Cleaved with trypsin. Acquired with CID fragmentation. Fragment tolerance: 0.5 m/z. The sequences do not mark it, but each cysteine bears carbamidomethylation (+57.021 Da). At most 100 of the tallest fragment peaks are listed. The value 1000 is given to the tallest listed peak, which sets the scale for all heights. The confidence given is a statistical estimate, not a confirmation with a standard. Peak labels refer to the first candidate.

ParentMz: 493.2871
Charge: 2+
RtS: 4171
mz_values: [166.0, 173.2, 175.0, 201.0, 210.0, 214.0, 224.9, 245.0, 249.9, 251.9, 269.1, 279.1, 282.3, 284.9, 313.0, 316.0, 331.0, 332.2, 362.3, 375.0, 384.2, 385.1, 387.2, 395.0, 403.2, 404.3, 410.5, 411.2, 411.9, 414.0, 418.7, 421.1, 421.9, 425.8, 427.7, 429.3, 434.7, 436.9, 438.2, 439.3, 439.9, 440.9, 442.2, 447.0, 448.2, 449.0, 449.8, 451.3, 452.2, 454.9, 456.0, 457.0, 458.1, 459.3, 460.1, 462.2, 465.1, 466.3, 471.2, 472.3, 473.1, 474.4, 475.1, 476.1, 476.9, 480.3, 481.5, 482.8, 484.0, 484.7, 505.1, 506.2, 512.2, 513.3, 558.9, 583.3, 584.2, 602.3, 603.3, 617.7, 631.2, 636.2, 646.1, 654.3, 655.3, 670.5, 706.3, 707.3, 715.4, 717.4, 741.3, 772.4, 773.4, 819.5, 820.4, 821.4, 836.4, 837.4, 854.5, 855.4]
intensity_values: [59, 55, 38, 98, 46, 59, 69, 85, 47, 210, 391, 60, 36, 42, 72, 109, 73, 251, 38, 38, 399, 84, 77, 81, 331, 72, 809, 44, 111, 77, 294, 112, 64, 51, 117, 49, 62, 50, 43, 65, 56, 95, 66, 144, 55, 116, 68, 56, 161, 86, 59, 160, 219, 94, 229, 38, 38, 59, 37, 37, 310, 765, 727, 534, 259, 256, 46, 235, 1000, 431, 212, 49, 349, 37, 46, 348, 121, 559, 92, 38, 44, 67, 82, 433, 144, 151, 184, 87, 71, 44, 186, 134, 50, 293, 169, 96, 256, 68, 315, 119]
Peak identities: 332.2 y3 +SLL, 403.2 y4 +A, 474.4 y5 +A, 602.3 y7 +GA, 715.4 y8 +L, 772.4 y9 +G, 214.0 b3 +AAA, 384.2 b5 +GL, 512.2 b7 +GA, 583.3 b8 +A, 654.3 b9 +A, 741.3 b10 +S, 854.5 b11 +L, 836.4 b11-H2O, 484.0 parent-H2O^2, 385.1 b5 M+1, 404.3 y4 M+1, 513.3 b7 M+1, 584.2 b8 M+1, 603.3 y7 M+1, 655.3 b9 M+1, 773.4 y9 M+1, 837.4 b11-H2O M+1, 855.4 b11 M+1
Ranking:
* AAAGLGAAASLL, 0.99
Mods: none; Error: -0.8 ppm; Bonds covered: 8 of 11; Measured neutral mass: 984.560 Da; Peptide ends: one end was not made by the enzyme; Residues the ladder does not order: G6-A7